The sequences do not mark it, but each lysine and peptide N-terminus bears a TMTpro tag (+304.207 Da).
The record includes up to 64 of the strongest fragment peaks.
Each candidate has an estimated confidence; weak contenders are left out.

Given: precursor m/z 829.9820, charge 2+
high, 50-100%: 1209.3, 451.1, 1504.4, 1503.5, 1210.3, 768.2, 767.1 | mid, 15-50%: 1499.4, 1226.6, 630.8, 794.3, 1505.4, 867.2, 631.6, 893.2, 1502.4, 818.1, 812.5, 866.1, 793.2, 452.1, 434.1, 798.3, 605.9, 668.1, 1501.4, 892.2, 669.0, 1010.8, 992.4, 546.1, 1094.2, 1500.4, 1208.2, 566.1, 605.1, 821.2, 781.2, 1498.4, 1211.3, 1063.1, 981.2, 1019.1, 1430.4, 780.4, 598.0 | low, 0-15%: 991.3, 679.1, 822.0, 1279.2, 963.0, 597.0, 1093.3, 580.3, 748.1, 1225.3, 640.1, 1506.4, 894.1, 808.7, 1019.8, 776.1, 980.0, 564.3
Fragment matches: 451.1 -> y1+ +K, 566.1 -> y2+ +D, 679.1 -> y3+ +L, 793.2 -> y4+ +N, 892.2 -> y5+ +V, 991.3 -> y6+ +V, 1225.3 -> y8+ +YA, 434.1 -> b1+ +E, 597.0 -> b2+ +Y, 668.1 -> b3+ +A, 767.1 -> b4+ +V, 866.1 -> b5+ +V, 1093.3 -> b7+ +NL, 776.1 -> y4-NH3+, 640.1 -> a3+, 452.1 -> y1+ isotope
Ranking:
1) EYAVVNLDK (almost certain, 99%)
Modifications: only the fixed ones; Elemental formula: C63[13C]14H125N13[15N]4O22; Theoretical neutral mass: 1657.9536 Da; Precursor mass error: -2.5 ppm; Share of listed intensity explained: 24%; Cleavages seen: 8 of 8; Precursor neutral mass: 1657.949 Da

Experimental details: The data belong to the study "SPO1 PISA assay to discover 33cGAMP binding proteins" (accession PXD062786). Origin (species): Bacillus phage SPO1. The study asks which proteins in Bacillus phage SPO1-infected cell lysate bind the bacterial immune signal 3′3′-cGAMP, as part of discovering the anti-CBASS protein Acb4. Lysates were incubated with buffer, 3′3′-cGAMP or 3′3′-cGG, heated across a temperature gradient, and the soluble proteins were compared by TMT-multiplexed proteome integral solubility alteration (PISA) proteomics. Peptides were produced with trypsin as the protease. The measurements used Orbitrap Eclipse as the mass spectrometer and CID for fragmentation. Fragment tolerance: 0.5 m/z.